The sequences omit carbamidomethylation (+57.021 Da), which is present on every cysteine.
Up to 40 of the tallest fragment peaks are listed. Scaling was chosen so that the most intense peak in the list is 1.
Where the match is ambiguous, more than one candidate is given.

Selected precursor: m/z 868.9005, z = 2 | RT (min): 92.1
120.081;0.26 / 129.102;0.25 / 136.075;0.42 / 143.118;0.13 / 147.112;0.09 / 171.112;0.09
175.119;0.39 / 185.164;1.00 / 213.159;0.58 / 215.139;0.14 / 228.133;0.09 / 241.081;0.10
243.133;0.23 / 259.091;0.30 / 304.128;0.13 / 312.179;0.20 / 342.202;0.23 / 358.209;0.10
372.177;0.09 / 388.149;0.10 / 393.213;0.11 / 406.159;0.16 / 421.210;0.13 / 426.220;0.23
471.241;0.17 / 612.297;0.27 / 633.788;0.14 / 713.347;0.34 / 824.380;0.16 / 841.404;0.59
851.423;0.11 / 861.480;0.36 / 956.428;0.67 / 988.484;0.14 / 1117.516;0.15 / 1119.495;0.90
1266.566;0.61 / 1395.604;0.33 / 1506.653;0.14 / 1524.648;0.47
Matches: {"VIEEFYN(deam)QTWNHR": 0.99}
PTMs: deamidation on N7 | Formula: C79H109N21O24 | Calculated monoisotopic mass: 1735.7954 Da | Precursor error: -5.2 ppm | Share of listed intensity explained: 84% | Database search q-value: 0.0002 | Source protein: Solute carrier family 2, facilitated glucose transporter member 1 (Slc2a1, P17809) | Protein's organism: Mus musculus
Ion assignments:
120.081;0.26 <imm(F)> / 129.102;0.25 <?> / 136.075;0.42 <imm(Y)> / 143.118;0.13 <?> / 147.112;0.09 <?> / 171.112;0.09 <?>
175.119;0.39 <y1+> / 185.164;1.00 <a2+> / 213.159;0.58 <b2+> / 215.139;0.14 <internal IE-CO> / 228.133;0.09 <?> / 241.081;0.10 <internal EE-H2O>
243.133;0.23 <internal IE> / 259.091;0.30 <internal EE> / 304.128;0.13 <?> / 312.179;0.20 <y2+> / 342.202;0.23 <b3+> / 358.209;0.10 <?>
372.177;0.09 <internal IEE> / 388.149;0.10 <internal EEF-H2O> / 393.213;0.11 <?> / 406.159;0.16 <internal EEF> / 421.210;0.13 <y6++> / 426.220;0.23 <y3+>
471.241;0.17 <b4+> / 612.297;0.27 <y4+> / 633.788;0.14 <y9++> / 713.347;0.34 <y5+> / 824.380;0.16 <y6-NH3+> / 841.404;0.59 <y6+>
851.423;0.11 <?> / 861.480;0.36 <?> / 956.428;0.67 <y7+> / 988.484;0.14 <?> / 1117.516;0.15 <?> / 1119.495;0.90 <y8+>
1266.566;0.61 <y9+> / 1395.604;0.33 <y10+> / 1506.653;0.14 <y11-H2O+> / 1524.648;0.47 <y11+>

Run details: Material from Mus musculus was analysed. Conditions of this sample: genotype: wild type. Digestion of the proteins employed trypsin. Tandem mass spectra were obtained on Q Exactive Plus by means of HCD fragmentation.